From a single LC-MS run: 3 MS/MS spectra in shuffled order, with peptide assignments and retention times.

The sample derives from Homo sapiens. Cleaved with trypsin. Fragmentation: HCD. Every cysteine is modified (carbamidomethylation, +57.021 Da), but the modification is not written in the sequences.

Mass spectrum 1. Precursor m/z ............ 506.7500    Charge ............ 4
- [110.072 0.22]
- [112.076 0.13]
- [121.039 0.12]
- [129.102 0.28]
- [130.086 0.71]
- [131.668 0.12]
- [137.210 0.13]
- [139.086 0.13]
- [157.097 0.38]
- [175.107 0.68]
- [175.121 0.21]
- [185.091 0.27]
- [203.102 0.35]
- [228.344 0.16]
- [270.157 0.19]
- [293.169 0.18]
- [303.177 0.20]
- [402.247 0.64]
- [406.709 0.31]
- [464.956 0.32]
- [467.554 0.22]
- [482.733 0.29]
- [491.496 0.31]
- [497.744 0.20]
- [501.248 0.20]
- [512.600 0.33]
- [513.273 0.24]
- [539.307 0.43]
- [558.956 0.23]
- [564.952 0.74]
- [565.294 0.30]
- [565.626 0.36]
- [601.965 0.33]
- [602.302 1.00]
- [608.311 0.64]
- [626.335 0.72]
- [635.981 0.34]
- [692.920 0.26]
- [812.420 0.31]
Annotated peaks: [(175.121, "y1 +R"), (303.177, "y2 +Q"), (402.247, "y3 +V"), (539.307, "y4 +H"), (270.157, "y4++"), (626.335, "y5 +S"), (812.420, "y6 +W"), (406.709, "y6++"), (564.952, "y14+++"), (203.102, "b2 +TT"), (185.091, "b2-H2O"), (497.744, "b9-H2O++"), (175.107, "a2"), (110.072, "immonium H")]
Possible identities:
1. TTEGTHKKEAEWSHVQR (90%)
Retention time: 23.4 min

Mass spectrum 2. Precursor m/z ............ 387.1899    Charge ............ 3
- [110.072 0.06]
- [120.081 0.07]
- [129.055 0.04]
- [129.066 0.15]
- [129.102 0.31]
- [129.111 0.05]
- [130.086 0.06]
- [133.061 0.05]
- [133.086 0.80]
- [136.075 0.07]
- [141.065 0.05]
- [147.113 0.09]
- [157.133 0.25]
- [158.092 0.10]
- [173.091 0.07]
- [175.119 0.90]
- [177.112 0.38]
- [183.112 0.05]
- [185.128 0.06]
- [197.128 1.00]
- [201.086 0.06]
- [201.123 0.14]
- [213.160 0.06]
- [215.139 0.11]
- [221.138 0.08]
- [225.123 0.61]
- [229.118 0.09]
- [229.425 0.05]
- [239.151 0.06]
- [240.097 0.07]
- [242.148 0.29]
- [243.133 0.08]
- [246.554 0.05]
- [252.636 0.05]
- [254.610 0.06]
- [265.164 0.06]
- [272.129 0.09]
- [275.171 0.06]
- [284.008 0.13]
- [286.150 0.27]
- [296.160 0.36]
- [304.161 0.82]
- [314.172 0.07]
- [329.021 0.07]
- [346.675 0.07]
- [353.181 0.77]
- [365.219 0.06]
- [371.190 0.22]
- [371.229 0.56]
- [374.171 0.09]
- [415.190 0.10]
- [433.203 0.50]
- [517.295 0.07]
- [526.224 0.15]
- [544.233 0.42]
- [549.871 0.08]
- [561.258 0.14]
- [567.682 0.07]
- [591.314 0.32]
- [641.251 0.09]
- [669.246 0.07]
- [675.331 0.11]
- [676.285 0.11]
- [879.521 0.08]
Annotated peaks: [(175.119, "y1 +R"), (304.161, "y2 +E"), (433.203, "y3 +E"), (561.258, "y4 +Q"), (676.285, "y5 +D"), (243.133, "b2 +EL"), (371.190, "b3 +Q"), (158.092, "y1-NH3"), (286.150, "y2-H2O"), (415.190, "y3-H2O"), (544.233, "y4-NH3"), (272.129, "y4-H2O++"), (225.123, "b2-H2O"), (353.181, "b3-H2O"), (215.139, "a2"), (201.123, "internal LD-CO"), (229.118, "internal LD"), (242.148, "internal LQ"), (129.111, "immonium R")]
Possible identities:
1. ELQLDQEER (99%)
Retention time: 31.5 min

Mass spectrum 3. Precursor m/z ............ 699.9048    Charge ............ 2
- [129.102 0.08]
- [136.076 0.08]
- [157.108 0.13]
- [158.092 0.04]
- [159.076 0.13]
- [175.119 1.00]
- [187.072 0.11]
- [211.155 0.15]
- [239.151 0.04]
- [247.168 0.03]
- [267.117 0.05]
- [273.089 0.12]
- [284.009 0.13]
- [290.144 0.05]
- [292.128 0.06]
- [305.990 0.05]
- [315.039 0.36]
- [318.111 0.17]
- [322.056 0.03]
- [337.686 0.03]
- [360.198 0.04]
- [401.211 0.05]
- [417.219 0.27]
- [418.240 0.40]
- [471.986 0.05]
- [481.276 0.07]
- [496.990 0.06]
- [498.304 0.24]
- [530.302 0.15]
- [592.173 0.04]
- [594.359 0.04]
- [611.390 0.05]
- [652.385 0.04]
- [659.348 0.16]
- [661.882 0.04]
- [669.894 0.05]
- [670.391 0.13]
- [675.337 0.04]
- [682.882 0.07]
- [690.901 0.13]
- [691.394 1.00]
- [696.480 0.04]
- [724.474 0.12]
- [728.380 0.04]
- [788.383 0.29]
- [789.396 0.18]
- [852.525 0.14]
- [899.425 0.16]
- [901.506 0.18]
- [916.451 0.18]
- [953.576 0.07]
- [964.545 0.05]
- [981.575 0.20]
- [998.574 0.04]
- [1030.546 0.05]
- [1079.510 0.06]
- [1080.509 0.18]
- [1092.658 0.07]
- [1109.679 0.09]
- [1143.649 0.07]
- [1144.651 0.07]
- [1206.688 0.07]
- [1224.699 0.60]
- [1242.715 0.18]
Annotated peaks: [(175.119, "y1 +R"), (290.144, "y2 +D"), (418.240, "y3 +K"), (675.337, "y5 +QE"), (901.506, "y7 +LI"), (1030.546, "y8 +E"), (1143.649, "y9 +L"), (1242.715, "y10 +V"), (498.304, "b4"), (611.390, "b5 +L"), (724.474, "b6 +I"), (852.525, "b7 +Q"), (981.575, "b8 +E"), (1109.679, "b9 +K"), (1224.699, "b10 +D"), (157.108, "y1-H2O"), (158.092, "y1-NH3"), (401.211, "y3-NH3"), (239.151, "b2-NH3"), (481.276, "b4-NH3"), (594.359, "b5-NH3"), (964.545, "b8-NH3"), (1092.658, "b9-NH3"), (1206.688, "b10-H2O"), (696.480, "a6"), (953.576, "a8"), (690.901, "parent-H2O++"), (691.394, "parent-NH3++"), (1144.651, "y9 M+1")]
Possible identities:
1. RVLELIQEKDR (99%)
Likely also present: DAMYQEELGGQR/2 at m/z 698.81, with b2 187.072, b3 318.111, y3 360.198, y4 417.219, y5 530.302, y6 659.348, y8 916.451, y9 1079.510
Retention time: 33.3 min